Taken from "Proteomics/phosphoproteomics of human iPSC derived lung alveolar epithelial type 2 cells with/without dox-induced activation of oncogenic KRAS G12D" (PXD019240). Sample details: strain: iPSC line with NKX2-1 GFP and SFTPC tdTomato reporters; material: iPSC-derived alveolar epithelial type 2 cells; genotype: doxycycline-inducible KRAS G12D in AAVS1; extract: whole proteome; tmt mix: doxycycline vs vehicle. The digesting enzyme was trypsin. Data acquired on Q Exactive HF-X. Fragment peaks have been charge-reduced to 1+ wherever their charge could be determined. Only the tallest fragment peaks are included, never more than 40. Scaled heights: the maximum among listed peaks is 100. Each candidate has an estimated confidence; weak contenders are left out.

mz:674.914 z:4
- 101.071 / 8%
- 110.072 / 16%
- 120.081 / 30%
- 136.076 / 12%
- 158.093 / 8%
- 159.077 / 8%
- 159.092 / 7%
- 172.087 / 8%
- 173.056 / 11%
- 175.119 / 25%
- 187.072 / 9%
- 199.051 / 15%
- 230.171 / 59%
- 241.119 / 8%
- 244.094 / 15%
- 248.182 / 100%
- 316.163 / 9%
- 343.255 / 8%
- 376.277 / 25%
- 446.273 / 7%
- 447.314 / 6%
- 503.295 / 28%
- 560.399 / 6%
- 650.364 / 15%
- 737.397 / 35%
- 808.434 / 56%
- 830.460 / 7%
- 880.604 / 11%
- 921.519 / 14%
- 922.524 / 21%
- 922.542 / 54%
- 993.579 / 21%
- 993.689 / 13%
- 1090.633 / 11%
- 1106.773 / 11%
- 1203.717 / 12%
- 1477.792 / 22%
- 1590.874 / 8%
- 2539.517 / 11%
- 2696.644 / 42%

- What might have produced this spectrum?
  [TMT6plex]-K[TMT6plex]GYDAPLC[Carbamidomethyl]NLLLFK[TMT6plex]K[TMT6plex]
Probability correct: 99%

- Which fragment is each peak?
  120.081	imm F
136.076	imm Y
230.171	tag ion
376.277	y1+
880.604	y3+
922.542	b4+
993.579	b5+
993.689	y4+
1090.633	b6+
1106.773	y5+
1203.717	b7+
1477.792	b9+
1590.874	b10+
2696.644	parent+

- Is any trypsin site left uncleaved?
  Missed cleavage count: 2; located after K1 and K14.

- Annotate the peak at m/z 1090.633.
  m/z 1090.633 is labelled b6+, which refers to the first 6 residues (KGYDAP), charge 1+.